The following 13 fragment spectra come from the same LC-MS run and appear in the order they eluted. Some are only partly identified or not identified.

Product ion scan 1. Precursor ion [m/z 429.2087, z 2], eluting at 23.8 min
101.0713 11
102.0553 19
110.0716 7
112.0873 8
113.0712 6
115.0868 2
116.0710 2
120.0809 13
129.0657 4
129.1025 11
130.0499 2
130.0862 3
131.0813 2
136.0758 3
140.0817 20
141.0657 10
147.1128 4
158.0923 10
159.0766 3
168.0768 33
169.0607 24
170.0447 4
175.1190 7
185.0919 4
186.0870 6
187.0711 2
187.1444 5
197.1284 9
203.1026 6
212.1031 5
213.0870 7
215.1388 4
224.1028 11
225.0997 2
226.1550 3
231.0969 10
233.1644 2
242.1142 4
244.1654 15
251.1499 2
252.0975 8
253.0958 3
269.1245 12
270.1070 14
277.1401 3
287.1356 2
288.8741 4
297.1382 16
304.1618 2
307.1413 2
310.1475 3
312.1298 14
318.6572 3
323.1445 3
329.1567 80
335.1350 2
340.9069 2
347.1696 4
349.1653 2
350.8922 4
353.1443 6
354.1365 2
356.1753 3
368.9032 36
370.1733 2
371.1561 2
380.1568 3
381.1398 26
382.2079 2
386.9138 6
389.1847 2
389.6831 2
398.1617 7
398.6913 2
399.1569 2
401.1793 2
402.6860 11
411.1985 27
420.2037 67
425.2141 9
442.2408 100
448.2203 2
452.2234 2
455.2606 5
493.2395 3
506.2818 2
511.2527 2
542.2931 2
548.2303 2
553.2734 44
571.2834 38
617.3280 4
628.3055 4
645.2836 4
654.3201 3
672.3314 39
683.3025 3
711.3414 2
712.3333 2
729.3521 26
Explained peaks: 101.0713 (a1), 102.0553 (imm E), 112.0873 (imm R-NH3), 131.0813 (int(GT-CO)), 141.0657 (int(GT-H2O)), 158.0923 (a2), 159.0766 (int(GT)), 168.0768 (b2-H2O), 169.0607 (b2-NH3), 175.1190 (y1), 186.0870 (b2), 203.1026 (int(TE-CO)), 213.0870 (int(TE-H2O)), 231.0969 (int(TE)), 269.1245 (b3-H2O), 270.1070 (b3-NH3), 277.1401 (y5-H2O²⁺), 287.1356 (b3), 312.1298 (y3-NH3), 329.1567 (y3), 356.1753 (y7-H2O²⁺), 420.2037 (p-H2O²⁺), 425.2141 (y4-NH3), 442.2408 (y4), 511.2527 (b5-H2O), 553.2734 (y5-H2O), 571.2834 (y5), 654.3201 (y6-H2O), 672.3314 (y6), 683.3025 (b7), 711.3414 (y7-H2O), 729.3521 (y7)
Best hit: QGTEID[Dehydrated]GR
Estimated probability: 0.90
Formula: C34H56N12O14
Protein match: Nucleolin (NCL, P19338)
Residues: 450-457

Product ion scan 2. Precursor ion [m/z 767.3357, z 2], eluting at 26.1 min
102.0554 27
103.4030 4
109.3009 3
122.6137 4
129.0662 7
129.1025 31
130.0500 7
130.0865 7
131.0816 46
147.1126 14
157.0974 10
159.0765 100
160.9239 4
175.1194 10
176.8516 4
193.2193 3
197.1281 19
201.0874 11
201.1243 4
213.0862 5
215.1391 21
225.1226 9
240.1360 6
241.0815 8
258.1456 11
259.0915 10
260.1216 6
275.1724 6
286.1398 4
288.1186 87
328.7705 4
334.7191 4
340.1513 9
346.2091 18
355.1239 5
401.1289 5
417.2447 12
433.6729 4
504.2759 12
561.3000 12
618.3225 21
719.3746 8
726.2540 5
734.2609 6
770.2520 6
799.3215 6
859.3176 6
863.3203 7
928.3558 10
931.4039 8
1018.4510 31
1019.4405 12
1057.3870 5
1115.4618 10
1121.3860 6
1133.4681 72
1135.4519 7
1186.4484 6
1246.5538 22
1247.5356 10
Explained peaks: 102.0554 (imm E), 129.1025 (y1-H2O), 130.0865 (y1-NH3), 131.0816 (a2), 147.1126 (y1), 159.0765 (b2), 201.0874 (int(AE)), 258.1456 (y2-NH3), 260.1216 (a3), 275.1724 (y2), 288.1186 (b3), 346.2091 (y3), 401.1289 (int(SD[Dehydrated]DT)), 417.2447 (y4), 504.2759 (y5), 561.3000 (y6), 618.3225 (y7), 719.3746 (y8), 931.4039 (y10), 1018.4510 (y11), 1115.4618 (y12-H2O), 1133.4681 (y12), 1246.5538 (y13)
Best hit: SAEIDSD[Dehydrated]DTGGSAAQK
Estimated probability: 0.45
Runners-up: SAEIDSDD[Dehydrated]TGGSAAQK [0.45]
Protein match: Kinesin-1 heavy chain (KIF5B, P33176)
Residues: 814-829

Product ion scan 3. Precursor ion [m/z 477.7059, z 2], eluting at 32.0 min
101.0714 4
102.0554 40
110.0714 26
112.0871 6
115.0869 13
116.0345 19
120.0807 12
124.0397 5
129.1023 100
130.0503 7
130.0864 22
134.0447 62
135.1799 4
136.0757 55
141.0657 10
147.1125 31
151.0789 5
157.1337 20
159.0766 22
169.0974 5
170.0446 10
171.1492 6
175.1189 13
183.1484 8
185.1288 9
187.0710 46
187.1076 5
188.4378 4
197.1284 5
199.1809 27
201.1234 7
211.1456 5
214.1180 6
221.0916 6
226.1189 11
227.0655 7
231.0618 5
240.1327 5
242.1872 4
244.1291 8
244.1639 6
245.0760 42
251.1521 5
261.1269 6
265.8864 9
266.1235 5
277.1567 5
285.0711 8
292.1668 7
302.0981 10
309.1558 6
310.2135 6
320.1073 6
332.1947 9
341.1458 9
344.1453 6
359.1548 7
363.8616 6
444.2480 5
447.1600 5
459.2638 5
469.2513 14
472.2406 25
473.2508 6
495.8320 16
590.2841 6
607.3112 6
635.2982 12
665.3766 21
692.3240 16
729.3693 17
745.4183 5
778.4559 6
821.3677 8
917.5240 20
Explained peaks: 102.0554 (imm E), 116.0345 (y1-H2O), 134.0447 (y1), 136.0757 (imm Y), 226.1189 (b2-H2O), 244.1291 (b2), 245.0760 (y2-H2O), 302.0981 (y3-H2O), 320.1073 (y3), 341.1458 (b3-H2O), 344.1453 (int(N[Deamidated]DI)), 359.1548 (b3), 444.2480 (a4), 472.2406 (b4), 607.3112 (a5), 635.2982 (b5), 692.3240 (b6), 821.3677 (b7)
Best hit: KN[Deamidated]DIYGED
Estimated probability: 0.99
Formula: C40H59N9O18
Protein match: Rab GDP dissociation inhibitor beta (GDI2, P50395)
Residues: 438-445

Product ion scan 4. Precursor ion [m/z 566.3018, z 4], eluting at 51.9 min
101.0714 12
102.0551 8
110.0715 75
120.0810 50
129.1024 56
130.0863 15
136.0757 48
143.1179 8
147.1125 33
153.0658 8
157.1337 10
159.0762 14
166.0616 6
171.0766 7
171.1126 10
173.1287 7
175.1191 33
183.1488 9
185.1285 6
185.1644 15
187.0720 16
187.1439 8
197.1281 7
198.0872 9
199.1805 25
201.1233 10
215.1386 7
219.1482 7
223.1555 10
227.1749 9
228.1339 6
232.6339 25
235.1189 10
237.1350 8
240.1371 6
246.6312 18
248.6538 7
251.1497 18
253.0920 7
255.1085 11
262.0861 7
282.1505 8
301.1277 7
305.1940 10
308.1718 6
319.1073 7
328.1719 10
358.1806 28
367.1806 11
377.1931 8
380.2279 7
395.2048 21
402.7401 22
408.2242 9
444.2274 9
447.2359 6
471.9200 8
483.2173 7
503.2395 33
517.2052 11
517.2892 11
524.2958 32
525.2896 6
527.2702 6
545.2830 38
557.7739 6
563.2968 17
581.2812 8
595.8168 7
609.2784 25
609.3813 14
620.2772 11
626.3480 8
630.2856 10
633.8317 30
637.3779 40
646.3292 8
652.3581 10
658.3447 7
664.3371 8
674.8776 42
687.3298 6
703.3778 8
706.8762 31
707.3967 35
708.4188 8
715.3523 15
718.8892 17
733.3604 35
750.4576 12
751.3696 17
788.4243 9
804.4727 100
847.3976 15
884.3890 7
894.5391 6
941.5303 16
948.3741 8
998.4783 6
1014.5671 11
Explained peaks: 110.0715 (imm H), 175.1191 (y1), 223.1555 (a2), 246.6312 (b5²⁺), 251.1497 (b2), 262.0861 (int(GM[Oxidation]G)), 282.1505 (b6²⁺), 308.1718 (b3), 367.1806 (b8-H2O²⁺), 377.1931 (b4-H2O), 395.2048 (b4), 402.7401 (y8²⁺), 545.2830 (b6-H2O), 563.2968 (b6), 609.2784 (int(PGM[Oxidation]GLH)), 626.3480 (y13-CH4SO²⁺), 646.3292 (b7-H2O), 658.3447 (y13²⁺), 664.3371 (b7), 674.8776 (y14-CH4SO²⁺), 706.8762 (y14²⁺), 733.3604 (b8-H2O), 751.3696 (b8), 804.4727 (y8), 941.5303 (y9)
Best hit: HLGSPATSVPGM[Oxidation]GLHPPGPPLAR
Estimated probability: 0.98
Formula: C100H160N30O28S
Protein match: Endoplasmic reticulum junction formation protein lunapark (LNPK, Q9C0E8)
Residues: 224-246

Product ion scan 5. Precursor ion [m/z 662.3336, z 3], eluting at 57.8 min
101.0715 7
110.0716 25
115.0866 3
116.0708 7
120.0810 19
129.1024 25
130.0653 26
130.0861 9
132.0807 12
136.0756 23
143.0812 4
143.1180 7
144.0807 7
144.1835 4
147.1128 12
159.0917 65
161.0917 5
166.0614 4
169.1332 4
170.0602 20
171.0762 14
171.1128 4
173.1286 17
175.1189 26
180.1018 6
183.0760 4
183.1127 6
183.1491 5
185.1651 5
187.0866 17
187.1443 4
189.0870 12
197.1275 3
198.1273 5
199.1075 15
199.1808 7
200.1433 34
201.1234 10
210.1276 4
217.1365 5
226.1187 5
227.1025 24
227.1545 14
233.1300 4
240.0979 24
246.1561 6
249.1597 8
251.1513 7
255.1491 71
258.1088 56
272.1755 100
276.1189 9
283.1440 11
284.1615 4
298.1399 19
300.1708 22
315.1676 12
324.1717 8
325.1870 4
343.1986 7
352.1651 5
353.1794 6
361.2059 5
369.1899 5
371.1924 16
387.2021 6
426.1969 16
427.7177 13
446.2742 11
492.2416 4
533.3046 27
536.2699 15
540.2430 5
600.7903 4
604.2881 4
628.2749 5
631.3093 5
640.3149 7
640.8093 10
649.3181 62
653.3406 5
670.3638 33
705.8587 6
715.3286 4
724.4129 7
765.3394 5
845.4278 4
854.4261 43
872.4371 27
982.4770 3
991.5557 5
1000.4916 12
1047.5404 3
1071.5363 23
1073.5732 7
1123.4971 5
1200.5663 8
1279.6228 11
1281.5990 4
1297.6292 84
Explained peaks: 101.0715 (imm Q), 110.0716 (imm H), 159.0917 (imm W), 161.0917 (int(ST-CO)), 171.0762 (int(ST-H2O)), 173.1286 (int(LS-CO)), 175.1189 (y1), 183.1127 (int(LS-H2O)), 189.0870 (int(ST)), 199.1075 (int(PE-CO)), 201.1234 (int(LS)), 227.1025 (int(PE)), 246.1561 (y2), 258.1088 (int(STS-H2O)), 272.1755 (a2), 276.1189 (int(STS)), 298.1399 (int(PEA)), 300.1708 (b2), 369.1899 (b3-H2O), 387.2021 (b3), 426.1969 (int(PEAQ)), 427.7177 (y7-H2O²⁺), 446.2742 (y4), 492.2416 (y8-NH3²⁺), 533.3046 (y5), 536.2699 (y9²⁺), 600.7903 (y10²⁺), 628.2749 (int(PEAQW[Oxidation])), 640.3149 (y11-H2O²⁺), 640.8093 (y11-NH3²⁺), 649.3181 (y11²⁺), 653.3406 (y6-NH3), 670.3638 (y6), 705.8587 (y12²⁺), 854.4261 (y7-H2O), 872.4371 (y7), 982.4770 (y8-H2O), 1000.4916 (y8), 1071.5363 (y9), 1200.5663 (y10), 1279.6228 (y11-H2O), 1297.6292 (y11)
Best hit: WLSTSIPEAQW[Oxidation]HSSLAR
Estimated probability: 0.75

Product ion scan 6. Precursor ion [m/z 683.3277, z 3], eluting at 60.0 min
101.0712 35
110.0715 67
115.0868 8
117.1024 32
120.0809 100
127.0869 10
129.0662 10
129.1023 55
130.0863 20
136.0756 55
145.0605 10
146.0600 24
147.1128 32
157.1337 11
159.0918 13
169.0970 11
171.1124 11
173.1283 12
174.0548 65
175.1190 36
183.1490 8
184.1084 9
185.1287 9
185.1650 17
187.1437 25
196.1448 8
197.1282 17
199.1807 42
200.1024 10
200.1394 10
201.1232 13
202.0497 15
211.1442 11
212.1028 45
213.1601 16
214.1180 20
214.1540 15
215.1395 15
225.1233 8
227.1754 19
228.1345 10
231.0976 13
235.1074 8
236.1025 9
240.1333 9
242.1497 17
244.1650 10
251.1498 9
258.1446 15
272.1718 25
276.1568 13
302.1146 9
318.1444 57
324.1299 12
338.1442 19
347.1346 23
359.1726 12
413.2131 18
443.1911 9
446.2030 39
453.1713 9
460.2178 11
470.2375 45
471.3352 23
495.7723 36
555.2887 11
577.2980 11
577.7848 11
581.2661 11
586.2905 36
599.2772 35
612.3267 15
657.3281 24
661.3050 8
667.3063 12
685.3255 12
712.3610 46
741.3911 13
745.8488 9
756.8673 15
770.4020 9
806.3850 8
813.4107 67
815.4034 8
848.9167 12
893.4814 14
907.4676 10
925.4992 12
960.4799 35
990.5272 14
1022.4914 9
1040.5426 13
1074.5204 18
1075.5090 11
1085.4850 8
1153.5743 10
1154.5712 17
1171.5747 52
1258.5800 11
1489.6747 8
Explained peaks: 101.0712 (imm Q), 110.0715 (imm H), 120.0809 (imm F), 129.1023 (y1-H2O), 130.0863 (y1-NH3), 147.1128 (y1), 159.0918 (imm W), 258.1446 (y2-H2O), 276.1568 (y2), 318.1444 (b2), 324.1299 (int(EGH)), 359.1726 (int(PNF)), 413.2131 (y3), 446.2030 (b3), 453.1713 (int(EGHE)), 460.2178 (int(W[Dioxidation]QL)), 470.2375 (y4), 581.2661 (y5-H2O), 586.2905 (y10²⁺), 599.2772 (y5), 685.3255 (b6-H2O), 712.3610 (y6), 813.4107 (y7), 960.4799 (y8), 1074.5204 (y9), 1171.5747 (y10)
Best hit: VW[Dioxidation]QLGSSSPNFTLEGHEK
Estimated probability: 0.90
Formula: C90H134N24O31
Protein match: Coatomer subunit beta' (COPB2, P35606)
Residues: 169-186

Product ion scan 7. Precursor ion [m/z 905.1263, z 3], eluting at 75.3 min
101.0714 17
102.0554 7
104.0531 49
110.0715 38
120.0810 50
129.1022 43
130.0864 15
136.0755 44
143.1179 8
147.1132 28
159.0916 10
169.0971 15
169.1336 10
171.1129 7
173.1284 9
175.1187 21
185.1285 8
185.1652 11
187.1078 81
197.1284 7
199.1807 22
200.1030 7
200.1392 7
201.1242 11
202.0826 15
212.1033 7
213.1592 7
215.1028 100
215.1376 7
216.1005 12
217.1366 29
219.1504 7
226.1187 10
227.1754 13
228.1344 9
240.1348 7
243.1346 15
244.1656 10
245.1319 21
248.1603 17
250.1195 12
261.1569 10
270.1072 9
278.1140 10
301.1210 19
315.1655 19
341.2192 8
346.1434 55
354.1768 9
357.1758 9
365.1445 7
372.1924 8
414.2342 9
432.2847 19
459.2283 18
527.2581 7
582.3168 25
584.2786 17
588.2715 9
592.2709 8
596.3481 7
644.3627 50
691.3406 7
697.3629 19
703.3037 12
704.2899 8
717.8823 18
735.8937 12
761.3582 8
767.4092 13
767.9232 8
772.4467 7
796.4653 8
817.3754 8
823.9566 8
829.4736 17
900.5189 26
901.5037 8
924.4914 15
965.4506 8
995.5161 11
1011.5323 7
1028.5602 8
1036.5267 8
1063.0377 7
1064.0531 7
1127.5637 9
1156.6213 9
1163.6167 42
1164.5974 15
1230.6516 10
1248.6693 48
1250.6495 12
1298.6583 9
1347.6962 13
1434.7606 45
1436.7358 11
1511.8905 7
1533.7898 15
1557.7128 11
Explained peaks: 101.0714 (imm Q), 102.0554 (imm E), 104.0531 (imm M), 129.1022 (y1-H2O), 130.0864 (y1-NH3), 136.0755 (imm Y), 147.1132 (y1), 185.1285 (int(AL)), 185.1652 (int(LV-CO)), 187.1078 (a2), 197.1284 (int(LT-H2O)), 200.1030 (int(QA)), 200.1392 (int(NL-CO)), 202.0826 (int(SN)), 213.1592 (int(LV)), 215.1028 (b2), 215.1376 (int(LT)), 217.1366 (int(ML-CO)), 228.1344 (int(NL)), 243.1346 (int(LE)), 245.1319 (int(ML)), 248.1603 (y2), 250.1195 (int(NY-CO)), 278.1140 (int(NY)), 315.1655 (int(SNL)), 346.1434 (b3), 357.1758 (int(LEN)), 365.1445 (int(NYS)), 414.2342 (int(SNLV)), 432.2847 (y4), 459.2283 (b4), 588.2715 (b5), 644.3627 (y6), 717.8823 (y14²⁺), 767.4092 (y15²⁺), 772.4467 (y7), 823.9566 (y16²⁺), 829.4736 (y8), 900.5189 (y9), 924.4914 (y18²⁺), 1011.5323 (y10-NH3), 1028.5602 (y10), 1063.0377 (y20²⁺), 1127.5637 (y21²⁺), 1230.6516 (y12-H2O), 1248.6693 (y12), 1434.7606 (y14)
Best hit: DVMLENYSNLVSVGYQAGKPDALTK via the M+1 peak
Estimated probability: 0.90
Formula: C119H190N30O40S

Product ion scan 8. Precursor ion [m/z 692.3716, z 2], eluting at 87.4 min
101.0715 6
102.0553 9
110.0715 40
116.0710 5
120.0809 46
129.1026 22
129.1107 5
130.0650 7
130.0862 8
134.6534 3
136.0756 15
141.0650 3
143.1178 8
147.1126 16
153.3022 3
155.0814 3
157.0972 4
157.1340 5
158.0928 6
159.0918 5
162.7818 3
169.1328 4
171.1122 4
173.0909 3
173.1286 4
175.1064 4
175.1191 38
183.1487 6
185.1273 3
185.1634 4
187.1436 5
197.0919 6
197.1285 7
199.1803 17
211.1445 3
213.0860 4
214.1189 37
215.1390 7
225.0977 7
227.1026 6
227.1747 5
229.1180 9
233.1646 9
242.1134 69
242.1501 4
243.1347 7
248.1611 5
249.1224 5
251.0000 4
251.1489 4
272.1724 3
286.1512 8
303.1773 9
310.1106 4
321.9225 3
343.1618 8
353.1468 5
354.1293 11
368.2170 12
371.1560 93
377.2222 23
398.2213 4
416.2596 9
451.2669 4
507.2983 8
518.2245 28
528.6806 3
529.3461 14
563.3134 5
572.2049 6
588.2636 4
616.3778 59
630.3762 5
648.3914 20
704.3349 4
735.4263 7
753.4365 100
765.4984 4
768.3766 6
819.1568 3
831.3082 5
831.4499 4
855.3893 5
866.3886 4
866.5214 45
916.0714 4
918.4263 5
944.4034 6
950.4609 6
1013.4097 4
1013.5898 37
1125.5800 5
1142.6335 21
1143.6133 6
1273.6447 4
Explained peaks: 101.0715 (imm Q), 102.0553 (imm E), 110.0715 (imm H), 120.0809 (imm F), 158.0928 (y1-NH3), 175.1191 (y1), 199.1803 (int(LL-CO)), 214.1189 (a2), 225.0977 (int(HS)), 227.1747 (int(LL)), 229.1180 (int(VE)), 242.1134 (b2), 242.1501 (int(LQ)), 251.1489 (int(IH)), 286.1512 (y2-NH3), 303.1773 (y2), 343.1618 (a3), 353.1468 (b3-H2O), 354.1293 (b3-NH3), 368.2170 (y6-H2O²⁺), 371.1560 (b3), 377.2222 (y6²⁺), 398.2213 (int(FIH)), 416.2596 (y3), 451.2669 (int(IHSL)), 507.2983 (y8²⁺), 518.2245 (b4), 529.3461 (y4), 616.3778 (y5), 735.4263 (y6-H2O), 753.4365 (y6), 866.5214 (y7), 1013.5898 (y8), 1142.6335 (y9)
Best hit: [Formyl]-NVEFIHSLLQR
Estimated probability: 0.90
Formula: C62H98N18O18
Protein match: Protein DOP1B (DOP1B, Q9Y3R5)
Residues: 1370-1380

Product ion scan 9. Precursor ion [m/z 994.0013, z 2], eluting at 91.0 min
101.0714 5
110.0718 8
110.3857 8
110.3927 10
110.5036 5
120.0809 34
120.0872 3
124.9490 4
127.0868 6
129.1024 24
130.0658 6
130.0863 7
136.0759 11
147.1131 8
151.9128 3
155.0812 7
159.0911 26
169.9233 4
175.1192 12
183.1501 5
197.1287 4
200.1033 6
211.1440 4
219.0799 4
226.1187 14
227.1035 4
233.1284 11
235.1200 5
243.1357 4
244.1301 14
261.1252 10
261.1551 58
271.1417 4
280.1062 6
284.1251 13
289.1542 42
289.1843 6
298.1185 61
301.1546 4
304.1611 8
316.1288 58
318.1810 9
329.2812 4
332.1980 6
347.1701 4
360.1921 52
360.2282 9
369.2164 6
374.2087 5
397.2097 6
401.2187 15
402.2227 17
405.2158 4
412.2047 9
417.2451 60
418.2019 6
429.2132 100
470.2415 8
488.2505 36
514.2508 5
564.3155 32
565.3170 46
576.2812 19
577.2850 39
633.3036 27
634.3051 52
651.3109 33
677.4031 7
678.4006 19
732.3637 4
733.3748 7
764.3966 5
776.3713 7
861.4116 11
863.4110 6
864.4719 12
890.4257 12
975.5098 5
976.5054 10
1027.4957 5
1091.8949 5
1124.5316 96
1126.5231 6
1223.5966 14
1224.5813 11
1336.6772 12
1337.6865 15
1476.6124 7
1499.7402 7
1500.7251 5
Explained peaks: 101.0714 (imm Q), 110.0718 (imm H), 120.0809 (imm F), 136.0759 (imm Y), 175.1192 (y1), 261.1551 (a2), 271.1417 (b2-H2O), 289.1542 (b2), 304.1611 (y2), 332.1980 (a3), 347.1701 (int(FAQ)), 360.1921 (b3), 405.2158 (int(QYL)), 470.2415 (b4-H2O), 488.2505 (b4), 514.2508 (y8²⁺), 633.3036 (b5-H2O), 651.3109 (b5), 764.3966 (b6), 776.3713 (y6), 890.4257 (y7), 1027.4957 (y8), 1124.5316 (y9), 1223.5966 (y10), 1336.6772 (y11), 1337.6865 (y11 13C), 1499.7402 (y12)
Best hit: [Formyl]-IFAQYLVPHNLETEER
Estimated probability: 0.85
Formula: C90H135N23O28
Protein match: Sister chromatid cohesion protein PDS5 homolog A (PDS5A, Q29RF7)
Residues: 468-483

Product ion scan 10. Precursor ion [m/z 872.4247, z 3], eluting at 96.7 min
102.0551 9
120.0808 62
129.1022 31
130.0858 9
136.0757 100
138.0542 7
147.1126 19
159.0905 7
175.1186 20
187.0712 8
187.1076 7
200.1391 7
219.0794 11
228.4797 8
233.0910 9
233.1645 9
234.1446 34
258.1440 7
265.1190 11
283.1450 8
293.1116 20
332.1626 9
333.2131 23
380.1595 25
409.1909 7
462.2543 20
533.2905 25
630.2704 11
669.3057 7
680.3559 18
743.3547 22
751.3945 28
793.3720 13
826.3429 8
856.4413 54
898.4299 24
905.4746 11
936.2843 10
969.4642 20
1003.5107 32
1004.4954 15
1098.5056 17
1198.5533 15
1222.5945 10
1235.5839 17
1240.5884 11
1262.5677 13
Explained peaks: 102.0551 (imm E), 120.0808 (imm F), 129.1022 (y1-H2O), 130.0858 (y1-NH3), 136.0757 (imm Y), 147.1126 (y1), 187.1076 (int(SV)), 219.0794 (int(AM[Oxidation])), 234.1446 (y2), 258.1440 (b2), 265.1190 (int(YE-CO)), 293.1116 (int(YE)), 333.2131 (y3), 462.2543 (y4), 533.2905 (y5), 630.2704 (b5), 680.3559 (y6), 743.3547 (b6), 751.3945 (y7), 856.4413 (b7), 898.4299 (y8), 905.4746 (y9-CH4SO), 969.4642 (y9), 1003.5107 (b8), 1098.5056 (y10), 1235.5839 (b10-H2O)
Best hit: KEEENLLFYSVYEAM[Oxidation]AFAEVSK via the M+2 peak
Estimated probability: 0.99
Formula: C119H177N25O39S
Protein match: Sulfate transporter (SLC26A2, P50443)
Residues: 702-723

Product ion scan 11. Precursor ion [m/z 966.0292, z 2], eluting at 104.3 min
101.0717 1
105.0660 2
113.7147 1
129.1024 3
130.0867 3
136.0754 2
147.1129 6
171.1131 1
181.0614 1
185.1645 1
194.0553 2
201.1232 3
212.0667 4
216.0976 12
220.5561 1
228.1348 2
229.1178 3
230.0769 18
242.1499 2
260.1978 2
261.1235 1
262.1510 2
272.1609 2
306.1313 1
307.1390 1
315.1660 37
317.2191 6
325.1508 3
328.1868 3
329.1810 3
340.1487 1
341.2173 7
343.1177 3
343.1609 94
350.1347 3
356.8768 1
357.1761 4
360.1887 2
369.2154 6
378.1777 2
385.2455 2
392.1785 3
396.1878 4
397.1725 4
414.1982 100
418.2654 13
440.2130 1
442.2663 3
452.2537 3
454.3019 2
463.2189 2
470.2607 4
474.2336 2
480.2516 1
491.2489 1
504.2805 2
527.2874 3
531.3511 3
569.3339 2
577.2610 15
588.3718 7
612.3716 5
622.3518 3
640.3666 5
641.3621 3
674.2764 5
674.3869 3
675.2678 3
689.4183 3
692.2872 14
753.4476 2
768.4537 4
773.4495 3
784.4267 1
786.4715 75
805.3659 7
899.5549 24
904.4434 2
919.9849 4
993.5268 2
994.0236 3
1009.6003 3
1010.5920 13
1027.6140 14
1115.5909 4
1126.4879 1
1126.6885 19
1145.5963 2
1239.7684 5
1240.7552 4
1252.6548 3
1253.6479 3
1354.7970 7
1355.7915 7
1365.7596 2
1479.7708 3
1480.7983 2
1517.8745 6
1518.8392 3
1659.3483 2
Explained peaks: 101.0717 (imm Q), 129.1024 (y1-H2O), 130.0867 (y1-NH3), 136.0754 (imm Y), 147.1129 (y1), 171.1131 (int(GL)), 201.1232 (int(DI-CO)), 212.0667 (b2-H2O), 228.1348 (int(NL)), 229.1178 (int(DI)), 230.0769 (b2), 242.1499 (int(QL)), 260.1978 (y2), 272.1609 (int(TGL)), 315.1660 (a3), 317.2191 (y3), 325.1508 (b3-H2O), 328.1868 (int(DIV)), 329.1810 (int(GLTG)), 341.2173 (int(IVQ)), 343.1609 (b3), 350.1347 (int(AYD)), 369.2154 (int(LPTG)), 385.2455 (int(LTGI)), 392.1785 (int(YDI)), 396.1878 (b4-H2O), 397.1725 (b4-NH3), 414.1982 (b4), 418.2654 (y4), 454.3019 (int(IVQL)), 463.2189 (int(LAYD)), 470.2607 (int(PTGLT)), 491.2489 (int(YDIV)), 531.3511 (y5), 577.2610 (b5), 588.3718 (y6), 674.2764 (b6-H2O), 675.2678 (b6-NH3), 689.4183 (y7), 692.2872 (b6), 768.4537 (y8-H2O), 786.4715 (y8), 805.3659 (b7), 899.5549 (y9), 904.4434 (b8), 1009.6003 (y10-H2O), 1010.5920 (y10-NH3), 1027.6140 (y10), 1126.6885 (y11), 1239.7684 (y12), 1354.7970 (y13), 1355.7915 (y13 13C)
Best hit: [Formyl]-SNLAYDIVQLPTGLTGIK
Estimated probability: 0.90
Formula: C87H143N21O28
Protein match: Heat shock 70 kDa protein 4 (HSPA4, P34932)
Residues: 85-102

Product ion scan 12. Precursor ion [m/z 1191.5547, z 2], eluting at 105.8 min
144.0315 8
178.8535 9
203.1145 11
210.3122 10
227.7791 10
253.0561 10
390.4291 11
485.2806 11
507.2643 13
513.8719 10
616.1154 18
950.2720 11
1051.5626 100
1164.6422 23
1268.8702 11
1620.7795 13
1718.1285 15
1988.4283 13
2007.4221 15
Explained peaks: 1051.5626 (y9), 1164.6422 (y10)
Best hit: SC[Carbamidomethyl]NC[Carbamidomethyl]YM[Oxidation]EALALVGAWYTARK via the M+2 peak
Estimated probability: 0.60

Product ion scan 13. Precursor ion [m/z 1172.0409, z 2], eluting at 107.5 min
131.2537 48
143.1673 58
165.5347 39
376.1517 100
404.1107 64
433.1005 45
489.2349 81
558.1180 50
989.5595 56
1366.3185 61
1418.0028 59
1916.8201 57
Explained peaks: nothing assigned
Best hit: no confident match

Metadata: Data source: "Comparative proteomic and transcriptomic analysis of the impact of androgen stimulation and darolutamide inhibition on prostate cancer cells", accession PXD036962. The sample comes from Homo sapiens. The sample: strain: VCaP; material: prostate cancer cell line. Digestion of the proteins employed trypsin. Fragmentation: HCD; instrument: Q Exactive Plus.